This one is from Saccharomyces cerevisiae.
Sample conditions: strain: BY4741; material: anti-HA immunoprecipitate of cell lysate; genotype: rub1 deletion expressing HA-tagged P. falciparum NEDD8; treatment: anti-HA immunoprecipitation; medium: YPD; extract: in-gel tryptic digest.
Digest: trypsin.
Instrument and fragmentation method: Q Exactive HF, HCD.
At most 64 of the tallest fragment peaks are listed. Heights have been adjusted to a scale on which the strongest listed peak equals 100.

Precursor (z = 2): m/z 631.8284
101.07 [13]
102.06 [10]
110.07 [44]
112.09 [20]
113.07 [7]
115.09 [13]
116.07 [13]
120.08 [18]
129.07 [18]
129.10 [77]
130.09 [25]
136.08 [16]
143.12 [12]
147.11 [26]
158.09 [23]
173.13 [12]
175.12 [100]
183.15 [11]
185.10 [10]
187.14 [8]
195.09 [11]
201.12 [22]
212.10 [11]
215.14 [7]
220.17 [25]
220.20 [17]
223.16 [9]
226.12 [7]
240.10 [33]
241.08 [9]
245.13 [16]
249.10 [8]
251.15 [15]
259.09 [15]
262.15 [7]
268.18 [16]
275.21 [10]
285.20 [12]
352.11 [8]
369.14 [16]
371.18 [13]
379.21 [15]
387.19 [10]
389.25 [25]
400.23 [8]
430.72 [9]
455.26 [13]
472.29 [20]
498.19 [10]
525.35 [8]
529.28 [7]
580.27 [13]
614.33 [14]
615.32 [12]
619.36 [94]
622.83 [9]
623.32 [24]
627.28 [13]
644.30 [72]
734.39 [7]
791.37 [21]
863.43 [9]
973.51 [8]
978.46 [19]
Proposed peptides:
* KRDEDFPLSR | 0.99
Modifications: none
Calculated monoisotopic mass: 1261.6415 Da
Precursor error: +0.6 ppm
Matched intensity: 48%
Source protein: rRNA biogenesis protein RRP5 (RRP5, Q05022)
Position in protein: 8-17
Taxon: Saccharomyces cerevisiae
Order not shown by the fragments: K1-R2, P7-L8
Peaks accounted for:
175.12 y1
262.15 y2
472.29 y4
619.36 y5
734.39 y6
863.43 y7
978.46 y8
285.20 b2
400.23 b3
529.28 b4
644.30 b5
791.37 b6
158.09 y1-NH3
245.13 y2-NH3
455.26 y4-NH3
268.18 b2-NH3
627.28 b5-NH3
622.83 prec-H2O(2+)
623.32 prec-NH3(2+)
173.13 int. LS-CO
201.12 int. LS
102.06 Imm-E
112.09 Imm-R-NH3
120.08 Imm-F